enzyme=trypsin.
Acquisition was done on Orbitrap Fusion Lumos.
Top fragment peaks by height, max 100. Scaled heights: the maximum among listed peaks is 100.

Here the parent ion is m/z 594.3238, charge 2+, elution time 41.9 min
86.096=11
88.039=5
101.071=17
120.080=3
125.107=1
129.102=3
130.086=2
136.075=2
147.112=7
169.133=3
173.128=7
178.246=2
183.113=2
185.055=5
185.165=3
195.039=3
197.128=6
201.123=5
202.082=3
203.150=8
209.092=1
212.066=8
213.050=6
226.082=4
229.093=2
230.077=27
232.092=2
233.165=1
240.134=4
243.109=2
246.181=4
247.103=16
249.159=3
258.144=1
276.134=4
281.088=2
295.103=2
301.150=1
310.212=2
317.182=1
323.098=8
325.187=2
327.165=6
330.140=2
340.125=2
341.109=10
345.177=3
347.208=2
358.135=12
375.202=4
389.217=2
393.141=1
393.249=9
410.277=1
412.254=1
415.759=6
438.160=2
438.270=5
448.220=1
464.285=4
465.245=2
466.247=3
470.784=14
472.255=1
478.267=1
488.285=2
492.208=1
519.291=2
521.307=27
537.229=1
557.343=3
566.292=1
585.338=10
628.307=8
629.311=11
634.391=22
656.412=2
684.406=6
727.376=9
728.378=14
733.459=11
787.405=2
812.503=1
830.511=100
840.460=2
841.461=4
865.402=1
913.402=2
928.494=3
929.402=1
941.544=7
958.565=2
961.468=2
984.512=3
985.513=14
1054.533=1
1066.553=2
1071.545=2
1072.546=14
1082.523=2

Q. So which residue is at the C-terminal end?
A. Lysine, i.e. K.

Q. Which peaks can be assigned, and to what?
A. imm(L/I) 86.10; a1 88.04; imm(Q) 101.07; imm(F) 120.08; y1-H2O 129.10; y1-NH3 130.09; y1 147.11; int PV-CO 169.13; int PV 197.13; a2 202.08; b2-H2O 212.07; b2-NH3 213.05; b2 230.08; int NQ 243.11; y2 246.18; int GAF 276.13; int PVI 310.21; int QPV 325.19; a3 330.14; b3-H2O 340.13; b3-NH3 341.11; b3 358.14; int GAFV 375.20; int IGAF 389.22; y3 393.25; y8 2+ 415.76; b4-NH3 438.16; int QPVI 438.27; y4 464.29; y5 521.31; b5-NH3 537.23; int PVIGAF 585.34; y6 634.39; y7 733.46; y8 830.51; y9-NH3 941.54; y9 958.57

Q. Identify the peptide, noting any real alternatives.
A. DNQPVIGAFVK
Certainty: 99%

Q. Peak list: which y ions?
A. y1, y2, y3, y4, y5, y6, y7, y8 and y9.